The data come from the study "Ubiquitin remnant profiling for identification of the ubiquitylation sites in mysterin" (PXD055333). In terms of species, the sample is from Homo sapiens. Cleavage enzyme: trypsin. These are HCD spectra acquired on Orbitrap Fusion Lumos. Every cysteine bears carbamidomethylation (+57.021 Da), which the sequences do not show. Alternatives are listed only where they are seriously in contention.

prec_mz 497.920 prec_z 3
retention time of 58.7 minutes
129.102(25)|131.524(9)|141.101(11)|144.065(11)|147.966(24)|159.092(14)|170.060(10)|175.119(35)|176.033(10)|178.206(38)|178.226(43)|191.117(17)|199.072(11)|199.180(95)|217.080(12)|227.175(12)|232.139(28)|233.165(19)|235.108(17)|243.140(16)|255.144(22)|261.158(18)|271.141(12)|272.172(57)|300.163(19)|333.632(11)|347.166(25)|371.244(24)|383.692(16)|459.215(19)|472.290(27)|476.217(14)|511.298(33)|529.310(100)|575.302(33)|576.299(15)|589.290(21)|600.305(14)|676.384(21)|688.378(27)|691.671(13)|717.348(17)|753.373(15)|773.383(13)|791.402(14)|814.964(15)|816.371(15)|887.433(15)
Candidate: DTK[+114.0429]IEDFGTVPR
Reliability: firm
Mods: a diglycine remnant of ubiquitin on K3; Calculated mass: 1490.7365 Da; Share of listed intensity explained: 37%; Bonds covered: 9 of 11; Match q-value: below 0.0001; Source protein: Cell growth regulator with RING finger domain protein 1 (CGRRF1, Q99675); Protein's organism: Homo sapiens; Observed mass: 1490.738 Da; Stretches of unproven order: D1-T2, I4-E5
Peak labels: 175.119 (y1) | 199.072 (b2-H2O) | 217.080 (b2) | 255.144 (y2-NH3) | 272.172 (y2) | 371.244 (y3) | 459.215 (b3) | 472.290 (y4) | 511.298 (y5-H2O) | 529.310 (y5) | 676.384 (y6) | 773.383 (y7-H2O) | 791.402 (y7) | 816.371 (b6)